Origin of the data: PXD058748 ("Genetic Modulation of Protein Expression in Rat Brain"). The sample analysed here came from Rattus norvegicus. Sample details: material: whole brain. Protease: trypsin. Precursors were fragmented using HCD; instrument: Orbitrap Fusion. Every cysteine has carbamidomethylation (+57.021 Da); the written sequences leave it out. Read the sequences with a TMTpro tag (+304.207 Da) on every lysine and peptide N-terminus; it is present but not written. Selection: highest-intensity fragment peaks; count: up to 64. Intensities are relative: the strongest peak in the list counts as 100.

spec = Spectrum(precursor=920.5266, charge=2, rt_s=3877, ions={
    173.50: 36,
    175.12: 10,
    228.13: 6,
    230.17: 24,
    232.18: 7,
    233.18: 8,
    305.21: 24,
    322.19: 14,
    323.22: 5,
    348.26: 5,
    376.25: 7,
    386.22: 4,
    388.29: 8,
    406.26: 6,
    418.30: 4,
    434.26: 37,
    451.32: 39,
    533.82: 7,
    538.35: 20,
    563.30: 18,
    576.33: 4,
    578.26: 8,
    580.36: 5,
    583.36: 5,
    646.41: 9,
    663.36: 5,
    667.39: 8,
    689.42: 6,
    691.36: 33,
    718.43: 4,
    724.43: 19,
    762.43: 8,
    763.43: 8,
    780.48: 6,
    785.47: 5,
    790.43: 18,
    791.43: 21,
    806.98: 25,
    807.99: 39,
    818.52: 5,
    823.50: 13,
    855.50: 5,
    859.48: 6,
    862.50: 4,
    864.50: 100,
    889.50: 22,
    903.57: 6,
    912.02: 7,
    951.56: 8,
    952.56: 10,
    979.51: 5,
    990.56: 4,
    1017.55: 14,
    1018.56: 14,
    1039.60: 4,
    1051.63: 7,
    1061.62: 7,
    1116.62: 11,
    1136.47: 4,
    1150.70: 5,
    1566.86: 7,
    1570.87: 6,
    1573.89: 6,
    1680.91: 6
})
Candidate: EEQVVQVWSK (prob. 99%)
Modifications: only the fixed ones
Elemental formula: C71[13C]14H136N16[15N]4O24
Calculated monoisotopic mass: 1839.0387 Da
Error: -0.1 ppm
Bonds covered: 9 of 9
Protein: Proline-rich coiled-coil 2C (Prrc2c, A0ABK0LXS5)
Protein positions: 1689-1698
Neutral mass: 1839.039 Da
Residues whose order the peaks leave open: none
Fragment ions:
451.32	y1+
538.35	y2+
724.43	y3+
823.50	y4+
951.56	y5+
434.26	b1+
563.30	b2+
691.36	b3+
790.43	b4+
889.50	b5+
1017.55	b6+
1116.62	b7+
406.26	a1+
663.36	a3+
762.43	a4+
305.21	tag ion
1018.56	b6+ isotope